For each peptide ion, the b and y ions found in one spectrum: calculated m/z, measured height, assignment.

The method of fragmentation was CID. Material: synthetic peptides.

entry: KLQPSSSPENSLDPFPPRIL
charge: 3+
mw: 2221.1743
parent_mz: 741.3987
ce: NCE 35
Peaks
234.152 <1> b4^2
242.186 <1> b2
245.186 <4> y2
298.200 <20> y5^2
321.184 <1> b6^2
370.245 <10> b3
371.734 <4> y6^2
401.287 <2> y3
413.227 <1> b8^2
420.261 <46> y7^2
467.298 <1> b4
477.748 <17> b9^2
477.774 <17> y8^2
498.340 <13> y4
534.316 <2> y9^2
534.770 <2> b10^2
554.330 <1> b5
577.832 <1> y10^2
578.286 <11> b11^2
595.393 <70> y5
634.828 <22> b12^2
634.854 <22> y11^2
641.362 <5> b6
692.341 <100> b13^2
699.375 <4> y12^2
728.394 <6> b7
742.461 <1> y6
791.417 <4> y14^2
814.402 <50> b15^2
825.446 <1> b8
834.933 <1> y15^2
839.514 <67> y7
862.928 <4> b16^2
878.449 <1> y16^2
911.455 <2> b17^2
926.976 <13> y17^2
954.489 <47> b9
954.541 <47> y8
989.505 <16> b18^2
991.005 <2> y18^2
1046.047 <8> b19^2
1047.547 <1> y19^2
1067.625 <2> y9
1068.532 <3> b10
1154.657 <2> y10
1155.564 <3> b11
1268.648 <9> b12
1268.700 <9> y11
1383.675 <22> b13
1627.796 <5> b15

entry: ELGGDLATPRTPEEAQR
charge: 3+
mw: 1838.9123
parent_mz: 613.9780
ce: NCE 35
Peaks
175.119 <1> y1
243.134 <4> b2
252.132 <1> y4^2
300.155 <1> b3
303.178 <1> y2
316.654 <1> y5^2
357.177 <1> b4
365.180 <4> y6^2
374.215 <2> y3
415.704 <1> y7^2
472.204 <1> b5
493.754 <1> y8^2
503.257 <3> y4
505.767 <2> b10^2
542.281 <100> y9^2
556.291 <3> b11^2
585.288 <7> b6
592.805 <92> y10^2
604.817 <11> b12^2
628.323 <74> y11^2
632.300 <2> y5
656.325 <4> b7
669.338 <1> b13^2
684.865 <43> y12^2
729.353 <6> y6
733.860 <2> b14^2
742.379 <12> y13^2
757.373 <1> b8
769.378 <1> b15^2
770.889 <8> y14^2
799.400 <61> y15^2
830.400 <2> y7
833.408 <1> b16^2
855.942 <1> y16^2
986.501 <1> y8
1010.527 <1> b10
1083.554 <1> y9
1111.574 <1> b11
1184.602 <1> y10
1466.712 <1> b14

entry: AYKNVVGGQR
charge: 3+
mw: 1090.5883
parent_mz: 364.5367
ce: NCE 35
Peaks
152.092 <1> y2^2
175.119 <1> y1
180.603 <1> y3^2
209.114 <5> y4^2
235.108 <1> b2
239.126 <1> b4^2
258.648 <4> y5^2
288.661 <2> b5^2
303.178 <1> y2
308.182 <1> y6^2
338.195 <57> b6^2
360.199 <2> y3
365.204 <1> y7^2
395.216 <1> b8^2
417.220 <100> y4
429.251 <8> y8^2
459.246 <1> b9^2
477.246 <1> b4
510.783 <1> y9^2
516.289 <2> y5
576.314 <17> b5
615.357 <1> y6
675.382 <3> b6
732.404 <1> b7
789.425 <1> b8

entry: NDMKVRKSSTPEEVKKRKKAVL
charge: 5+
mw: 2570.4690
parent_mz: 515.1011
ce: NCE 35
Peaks
186.804 <1> y5^3
230.077 <7> b2
231.170 <2> y2
238.838 <1> y6^3
245.110 <1> b4^2
248.799 <1> b6^3
279.702 <1> y5^2
281.536 <1> y7^3
294.644 <1> b5^2
302.207 <1> y3
320.508 <1> b8^3
324.234 <2> y8^3
357.257 <48> y9^3
357.753 <48> y6^2
361.118 <6> b3
372.695 <4> b6^2
383.201 <4> b10^3
400.271 <23> y10^3
421.800 <5> y7^2
430.302 <3> y4
436.742 <9> b7^2
443.286 <4> y11^3
458.566 <17> b12^3
475.636 <100> y12^3
480.258 <5> b8^2
485.848 <27> y8^2
489.213 <30> b4
501.580 <16> b13^3
534.603 <7> b14^3
535.382 <19> y9^2
558.397 <5> y5
574.298 <38> b10^2
577.302 <8> b15^3
599.903 <71> y10^2
610.039 <5> y16^3
620.000 <2> b16^3
662.072 <1> y17^3
664.425 <28> y11^2
672.034 <3> b17^3
687.346 <27> b12^2
695.095 <13> y18^3
712.951 <50> y12^2
714.498 <13> y6
737.794 <13> y19^3
744.382 <4> b6
751.867 <24> b13^2
757.430 <2> b19^3
763.475 <1> y13^2
781.474 <1> y20^3
801.401 <3> b14^2
806.991 <2> y14^2
814.132 <1> b21^3
842.593 <1> y7
850.507 <3> y15^2
865.449 <1> b15^2
872.477 <2> b7
914.554 <1> y16^2
929.496 <1> b16^2
959.509 <1> b8
970.688 <1> y8
1046.541 <1> b9
1069.757 <1> y9
1071.594 <1> b18^2
1147.589 <1> b10
1373.684 <1> b12

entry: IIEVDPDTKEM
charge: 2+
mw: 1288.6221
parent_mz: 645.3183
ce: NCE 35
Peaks
227.175 <33> b2
279.101 <3> y2
312.139 <1> y5^2
356.218 <41> b3
360.665 <3> y6^2
407.196 <8> y3
418.179 <2> y7^2
455.286 <26> b4
467.713 <1> y8^2
506.271 <4> b9^2
508.244 <14> y4
532.234 <9> y9^2
570.313 <99> b5
570.793 <99> b10^2
588.776 <6> y10^2
623.271 <5> y5
667.366 <1> b6
720.323 <100> y6
782.393 <8> b7
835.350 <73> y7
883.441 <9> b8
934.419 <45> y8
1011.536 <18> b9
1063.461 <93> y9
1140.578 <58> b10
1176.545 <2> y10

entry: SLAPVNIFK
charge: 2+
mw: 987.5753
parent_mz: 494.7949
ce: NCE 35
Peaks
147.113 <3> y1
201.123 <49> b2
261.158 <1> y4^2
272.160 <36> b3
294.181 <4> y2
359.218 <23> y6^2
369.213 <1> b4
394.737 <62> y7^2
407.265 <1> y3
451.279 <3> y8^2
468.282 <9> b5
521.308 <2> y4
582.325 <1> b6
620.377 <3> y5
695.409 <3> b7
717.429 <100> y6
788.466 <76> y7
842.477 <2> b8
901.551 <1> y8

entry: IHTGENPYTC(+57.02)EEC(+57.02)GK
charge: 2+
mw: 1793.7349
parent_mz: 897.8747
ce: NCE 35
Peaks
251.150 <4> b2
352.198 <8> b3
364.165 <10> y3
375.182 <1> b7^2
409.219 <1> b4
442.168 <1> y7^2
493.208 <8> y4
507.238 <1> b9^2
538.262 <12> b5
572.226 <2> y9^2
587.253 <1> b10^2
622.250 <8> y5
629.247 <1> y10^2
652.305 <39> b6
693.769 <1> y11^2
716.296 <1> b12^2
749.358 <2> b7
772.803 <12> y13^2
782.281 <24> y6
796.311 <2> b13^2
824.822 <4> b14^2
883.328 <23> y7
912.421 <11> b8
1013.469 <11> b9
1046.392 <6> y8
1143.445 <100> y9
1173.499 <6> b10
1257.487 <42> y10
1302.542 <10> b11
1386.530 <6> y11
1431.584 <13> b12
1443.552 <49> y12
1544.599 <93> y13
1591.615 <4> b13
1648.637 <3> b14
1681.658 <1> y14

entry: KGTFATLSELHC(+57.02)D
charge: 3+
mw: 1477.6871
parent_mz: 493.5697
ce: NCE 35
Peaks
144.089 <1> b3^2
186.124 <1> b2
216.071 <1> y3^2
253.142 <1> b5^2
272.613 <3> y4^2
287.171 <1> b3
294.075 <14> y2
303.666 <6> b6^2
337.134 <24> y5^2
360.208 <31> b7^2
380.650 <57> y6^2
403.724 <32> b8^2
431.134 <33> y3
434.240 <8> b4
437.192 <36> y7^2
468.245 <50> b9^2
487.716 <13> y8^2
505.277 <13> b5
523.235 <2> y9^2
524.787 <19> b10^2
544.218 <100> y4
593.317 <34> b11^2
596.769 <2> y10^2
606.325 <44> b6
647.293 <2> y11^2
673.261 <86> y5
673.332 <86> b12^2
719.409 <53> b7
760.293 <93> y6
806.441 <6> b8
873.377 <7> y7
935.483 <7> b9
974.425 <1> y8
1045.462 <1> y9
1048.567 <1> b10

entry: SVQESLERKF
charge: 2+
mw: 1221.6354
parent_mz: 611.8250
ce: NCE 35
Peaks
187.108 <10> b2
294.181 <11> y2
315.166 <16> b3
346.708 <1> y5^2
390.224 <4> y6^2
444.209 <14> b4
450.282 <76> y3
454.745 <2> y7^2
465.238 <3> b8^2
518.775 <89> y8^2
529.285 <14> b9^2
531.241 <6> b5
568.309 <16> y9^2
579.325 <57> y4
644.325 <4> b6
692.409 <34> y5
773.368 <10> b7
779.441 <100> y6
908.484 <75> y7
929.469 <41> b8
1036.542 <40> y8
1057.564 <7> b9
1135.611 <1> y9

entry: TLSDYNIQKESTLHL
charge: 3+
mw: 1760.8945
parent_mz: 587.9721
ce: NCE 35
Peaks
215.139 <100> b2
242.150 <2> y4^2
269.161 <9> y2
302.171 <7> b3
350.187 <1> y6^2
382.245 <6> y3
414.235 <19> y7^2
417.198 <6> b4
478.264 <8> y8^2
483.293 <9> y4
532.275 <5> b9^2
534.806 <18> y9^2
570.325 <50> y5
580.261 <2> b5
591.828 <7> y10^2
596.796 <2> b10^2
640.312 <3> b11^2
673.359 <49> y11^2
690.836 <1> b12^2
694.304 <3> b6
699.367 <18> y6
730.873 <83> y12^2
747.378 <4> b13^2
807.388 <11> b7
815.907 <16> b14^2
827.462 <7> y7
830.931 <24> y14^2
935.447 <3> b8
955.521 <4> y8
1063.542 <1> b9
1068.605 <1> y9
1192.584 <1> b10
1279.616 <4> b11

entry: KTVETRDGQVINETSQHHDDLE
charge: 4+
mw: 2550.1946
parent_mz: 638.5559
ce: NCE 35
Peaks
230.150 <2> b2
239.141 <1> b6^3
255.777 <1> y6^3
261.145 <7> y2
277.484 <2> b7^3
280.158 <1> b5^2
298.463 <1> y7^3
327.474 <2> y8^3
329.218 <1> b3
339.177 <1> b9^3
358.208 <2> b6^2
361.156 <1> y9^3
372.200 <2> b10^3
376.171 <1> y3
404.171 <2> y10^3
409.895 <1> b11^3
415.722 <3> b7^2
442.185 <1> y11^3
444.233 <1> b8^2
447.191 <1> y7^2
447.909 <1> b12^3
458.261 <6> b4
479.880 <2> y12^3
490.707 <7> y8^2
490.923 <7> b13^3
491.198 <5> y4
508.262 <10> b9^2
524.606 <9> b14^3
541.231 <31> y9^2
553.616 <6> b15^3
555.589 <5> y14^3
557.796 <21> b10^2
559.309 <7> b5
605.752 <18> y10^2
612.938 <4> y16^3
614.338 <30> b11^2
628.257 <12> y5
641.989 <2> b17^3
662.774 <7> y11^2
671.360 <13> b12^2
687.675 <22> b18^3
698.654 <43> y18^3
715.410 <7> b6
719.316 <9> y12^2
726.017 <20> b19^3
735.881 <29> b13^2
741.668 <15> y19^3
764.360 <63> b20^3
768.850 <24> y13^2
774.691 <61> y20^3
802.054 <100> b21^3
829.921 <6> b15^2
830.437 <3> b7
832.879 <9> y14^2
861.390 <10> y15^2
887.458 <7> b8
893.375 <9> y7
893.950 <9> b16^2
962.480 <5> b17^2
980.407 <11> y8
996.954 <2> y17^2
1015.517 <3> b9
1047.478 <1> y18^2
1081.454 <9> y9
1088.522 <2> b19^2
1111.999 <1> y19^2
1114.585 <1> b10
1146.036 <1> b20^2
1161.533 <1> y20^2
1202.578 <1> b21^2
1210.497 <2> y10
1227.669 <1> b11
1324.540 <3> y11
1341.712 <1> b12
1437.624 <1> y12

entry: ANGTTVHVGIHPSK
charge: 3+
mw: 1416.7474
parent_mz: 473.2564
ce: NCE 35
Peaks
147.113 <1> y1
166.102 <1> y3^2
186.087 <12> b2
234.632 <2> y4^2
243.109 <2> b3
291.174 <1> y5^2
319.685 <2> y6^2
331.198 <8> y3
341.169 <1> b7^2
344.156 <1> b4
369.219 <6> y7^2
419.214 <1> b9^2
445.204 <2> b5
487.283 <20> y9^2
537.806 <62> y10^2
544.273 <3> b6
544.286 <3> b11^2
581.341 <2> y5
588.330 <23> y11^2
592.812 <2> b12^2
616.841 <100> y12^2
636.328 <4> b13^2
638.362 <7> y6
673.862 <20> y13^2
681.331 <1> b7
737.430 <4> y7
780.400 <1> b8
837.421 <1> b9
874.489 <1> y8
950.505 <1> b10
973.558 <1> y9
1074.605 <1> y10
1087.564 <1> b11